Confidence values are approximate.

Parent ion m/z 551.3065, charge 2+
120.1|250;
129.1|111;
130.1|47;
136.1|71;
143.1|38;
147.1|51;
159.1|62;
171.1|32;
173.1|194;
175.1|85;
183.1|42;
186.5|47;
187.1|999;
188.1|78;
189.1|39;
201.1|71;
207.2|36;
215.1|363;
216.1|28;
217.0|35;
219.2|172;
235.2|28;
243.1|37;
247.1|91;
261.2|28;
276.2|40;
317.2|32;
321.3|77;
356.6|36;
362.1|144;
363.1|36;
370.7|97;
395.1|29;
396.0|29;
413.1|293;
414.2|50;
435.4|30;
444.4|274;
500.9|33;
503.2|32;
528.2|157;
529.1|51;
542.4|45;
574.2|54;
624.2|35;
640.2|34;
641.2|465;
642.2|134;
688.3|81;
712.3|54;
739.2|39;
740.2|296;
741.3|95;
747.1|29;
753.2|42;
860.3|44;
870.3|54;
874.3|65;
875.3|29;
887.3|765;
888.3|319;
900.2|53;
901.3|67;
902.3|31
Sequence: TIFVLDHTR (confident)
Mods: none | Elemental formula: C50H80N14O14 | Calculated mass: 1100.5978 Da | Share of listed intensity explained: 70% | Bond coverage: 7 of 8 | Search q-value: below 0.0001 | Protein: Protein asunder (Asun, Q9VEX5) | Residues: 8-16 | Organism: Drosophila melanogaster | Observed mass: 1100.598 Da | Order not fixed by the main ion series: T1-I2
Ions assigned: 120.1 (Imm-F), 175.1 (y1), 187.1 (a2), 215.1 (b2), 276.2 (y2), 362.1 (b3), 363.1 (b3 iso1), 370.7 (y6(2+)), 395.1 (y3-H2O), 413.1 (y3), 414.2 (y3 iso1), 444.4 (y7(2+)), 528.2 (y4), 529.1 (y4 iso1), 574.2 (b5), 624.2 (y5-NH3), 641.2 (y5), 642.2 (y5 iso1), 740.2 (y6), 741.3 (y6 iso1), 870.3 (y7-NH3), 887.3 (y7), 888.3 (y7 iso1)

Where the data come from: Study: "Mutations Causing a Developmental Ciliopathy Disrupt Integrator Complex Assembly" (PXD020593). The study's record names Drosophila melanogaster and Homo sapiens. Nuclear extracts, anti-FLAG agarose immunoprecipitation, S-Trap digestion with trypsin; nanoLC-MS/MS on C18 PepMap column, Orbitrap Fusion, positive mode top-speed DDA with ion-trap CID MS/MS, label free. Sample conditions: strain: S2. Protease for the digest: trypsin. MS/MS acquired on Orbitrap Fusion. Fragment masses are of low resolution, good to about 0.5 m/z.